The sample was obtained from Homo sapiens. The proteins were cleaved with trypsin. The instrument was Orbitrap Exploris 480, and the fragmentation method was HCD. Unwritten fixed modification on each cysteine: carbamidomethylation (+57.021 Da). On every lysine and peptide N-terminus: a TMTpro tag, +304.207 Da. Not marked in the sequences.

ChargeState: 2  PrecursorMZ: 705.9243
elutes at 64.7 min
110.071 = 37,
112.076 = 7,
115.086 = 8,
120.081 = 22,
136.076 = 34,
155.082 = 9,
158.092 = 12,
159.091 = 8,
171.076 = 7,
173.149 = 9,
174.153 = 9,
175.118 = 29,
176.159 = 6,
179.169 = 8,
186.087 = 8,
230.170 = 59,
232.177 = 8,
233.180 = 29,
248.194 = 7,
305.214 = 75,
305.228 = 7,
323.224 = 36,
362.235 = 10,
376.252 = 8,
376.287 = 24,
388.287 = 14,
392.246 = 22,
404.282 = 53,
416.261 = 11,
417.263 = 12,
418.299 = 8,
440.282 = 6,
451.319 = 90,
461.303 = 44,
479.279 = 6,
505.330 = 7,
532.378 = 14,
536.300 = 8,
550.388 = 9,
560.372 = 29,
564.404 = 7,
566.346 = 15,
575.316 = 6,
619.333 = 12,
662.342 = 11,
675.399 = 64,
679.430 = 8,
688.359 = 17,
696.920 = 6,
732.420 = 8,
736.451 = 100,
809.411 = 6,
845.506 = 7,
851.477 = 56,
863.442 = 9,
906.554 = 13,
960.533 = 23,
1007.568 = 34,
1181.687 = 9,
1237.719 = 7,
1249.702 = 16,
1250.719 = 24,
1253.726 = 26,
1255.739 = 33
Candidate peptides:
1. VGVN[+0.9840]GLDK (confident)
Mods: deamidation on N4
Theoretical neutral mass: 1409.8375 Da
Precursor error: -2.5 ppm
Backbone bonds with an ion: 7 of 7
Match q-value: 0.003
Taxon: Homo sapiens
Observed mass: 1409.834 Da
Assignments:
ion	m/z
y4	736.451
y1	451.319
intact tag	305.214
b4	675.399
y5	851.477
b1	404.282
b2	461.303
y7	1007.568
b3	560.372
a1	376.287
b7	960.533
y2	566.346
a3	532.378
b5	732.420
y3	679.430
b6	845.506
p-H2O++	696.920